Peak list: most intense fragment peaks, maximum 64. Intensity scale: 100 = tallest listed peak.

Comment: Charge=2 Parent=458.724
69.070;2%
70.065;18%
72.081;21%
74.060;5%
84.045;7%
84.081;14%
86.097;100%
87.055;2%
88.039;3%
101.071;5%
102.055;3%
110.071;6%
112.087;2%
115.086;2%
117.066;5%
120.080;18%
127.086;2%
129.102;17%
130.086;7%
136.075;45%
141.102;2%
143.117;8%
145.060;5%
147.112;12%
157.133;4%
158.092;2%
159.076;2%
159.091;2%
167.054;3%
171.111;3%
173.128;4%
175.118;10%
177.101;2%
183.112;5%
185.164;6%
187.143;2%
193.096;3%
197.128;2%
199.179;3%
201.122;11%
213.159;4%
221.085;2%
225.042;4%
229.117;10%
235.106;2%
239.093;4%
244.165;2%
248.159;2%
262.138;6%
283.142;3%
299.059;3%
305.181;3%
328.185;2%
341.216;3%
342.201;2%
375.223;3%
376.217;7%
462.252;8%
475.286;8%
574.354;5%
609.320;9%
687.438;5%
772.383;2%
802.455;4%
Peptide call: SGYFSLDK
Confidence: 0.99
Modifications: none | Elemental formula: C42H61N9O14 | Calculated monoisotopic mass: 915.4338 Da | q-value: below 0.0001 | Source protein: glutamine--tRNA ligase (PTTT1_LOCUS32853, A0A8J9X464) | Order not shown by the fragments: S1-G2
Interpreted peaks:
69.070;2% ?
70.065;18% ?
72.081;21% ?
74.060;5% ?
84.045;7% ?
84.081;14% imm K-NH3
86.097;100% imm L/I
87.055;2% ?
88.039;3% imm D
101.071;5% ?
102.055;3% ?
110.071;6% ?
112.087;2% ?
115.086;2% ?
117.066;5% a2
120.080;18% imm F
127.086;2% ?
129.102;17% y1-H2O
130.086;7% y1-NH3
136.075;45% imm Y
141.102;2% ?
143.117;8% ?
145.060;5% b2
147.112;12% y1
157.133;4% ?
158.092;2% ?
159.076;2% ?
159.091;2% ?
167.054;3% ?
171.111;3% ?
173.128;4% int(SL-CO)
175.118;10% ?
177.101;2% ?
183.112;5% int(SL-H2O)
185.164;6% ?
187.143;2% ?
193.096;3% ?
197.128;2% ?
199.179;3% ?
201.122;11% int(SL)
213.159;4% ?
221.085;2% ?
225.042;4% ?
229.117;10% int(LD)
235.106;2% int(FS)
239.093;4% ?
244.165;2% ?
248.159;2% ?
262.138;6% y2
283.142;3% ?
299.059;3% ?
305.181;3% ?
328.185;2% ?
341.216;3% ?
342.201;2% ?
375.223;3% y3
376.217;7% ?
462.252;8% y4
475.286;8% ?
574.354;5% ?
609.320;9% y5
687.438;5% ?
772.383;2% y6
802.455;4% ?

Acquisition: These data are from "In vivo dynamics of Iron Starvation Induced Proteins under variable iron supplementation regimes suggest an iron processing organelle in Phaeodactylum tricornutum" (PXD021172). The sample originates from Phaeodactylum tricornutum. Sample conditions: material: cells. Cleavage enzyme: trypsin. Instrument of acquisition: Q Exactive Plus.